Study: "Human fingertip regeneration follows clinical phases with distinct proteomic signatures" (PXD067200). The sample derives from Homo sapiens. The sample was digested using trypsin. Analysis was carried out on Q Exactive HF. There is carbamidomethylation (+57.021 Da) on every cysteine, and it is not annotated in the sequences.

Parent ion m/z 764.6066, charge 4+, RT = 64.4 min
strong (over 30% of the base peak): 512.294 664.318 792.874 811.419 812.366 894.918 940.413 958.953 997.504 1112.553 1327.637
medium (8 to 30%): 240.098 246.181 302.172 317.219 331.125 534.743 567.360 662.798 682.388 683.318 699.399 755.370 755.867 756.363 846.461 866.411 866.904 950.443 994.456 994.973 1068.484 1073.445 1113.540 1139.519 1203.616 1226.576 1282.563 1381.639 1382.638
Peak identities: y4 (512.294) | y7 +SPD (811.419) | y13 2+ (792.874) | y14 2+ +F (866.411) | y15 2+ +G (894.918) | y16 2+ +Q (958.953) | y17 2+ +A (994.456) | b6 (683.318) | b7 +E (812.366) | b8 +Q (940.413) | b9 +Q (1068.484) | b9 2+ (534.743) | b10 +A (1139.519) | b12 2+ +QG (662.798) | y16-NH3 2+ (950.443) | y19-H2O 2+ (1113.540)
Likeliest peptide: GVM(ox)EHLEQQAQGFPEEFRDSPDVTHR, probable
Mods: oxidation on M3
Calculated monoisotopic mass: 3054.3890 Da
Precursor mass error: +2.7 ppm
Matched intensity: 51%
Backbone bonds with an ion: 10 of 25
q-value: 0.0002
Neutral mass: 3054.397 Da
Order not fixed by the main ion series: G1-L6, P14-D19, S20-D22, V23-R26